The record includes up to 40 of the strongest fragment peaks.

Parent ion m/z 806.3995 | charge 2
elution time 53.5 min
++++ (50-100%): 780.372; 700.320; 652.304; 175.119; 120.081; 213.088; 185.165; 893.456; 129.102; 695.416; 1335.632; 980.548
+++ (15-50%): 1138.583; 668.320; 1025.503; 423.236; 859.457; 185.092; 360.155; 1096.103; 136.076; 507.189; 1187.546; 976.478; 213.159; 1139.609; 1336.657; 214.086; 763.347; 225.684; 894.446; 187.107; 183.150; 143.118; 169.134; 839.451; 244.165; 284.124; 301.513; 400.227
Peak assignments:
- immonium F, 120.08
- y1, 175.12
- a2, 185.17
- b2, 213.16
- int. PDF, 360.16
- y3, 423.24
- int. PDFM[Oxidation], 507.19
- y6, 652.30
- y12-CH4SO^2+, 668.32
- y12^2+, 700.32
- y7-NH3, 763.35
- y7, 780.37
- y8, 893.46
- y10, 1187.55
- y12-CH4SO, 1335.63
Peptide: VIPDFM[Oxidation]LQGGDFTR - confident
Mods: oxidation on M6 | Chemical formula: C72H110N18O22S | Matched intensity: 49% | Residues whose order the peaks leave open: V1-I2, P3-D4, F5-M6, G9-D11, F12-T13

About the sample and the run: Species of origin: Streptomyces peucetius subsp. caesius. The proteins were cleaved with trypsin. The instrument was Q Exactive HF, and the fragmentation method was HCD.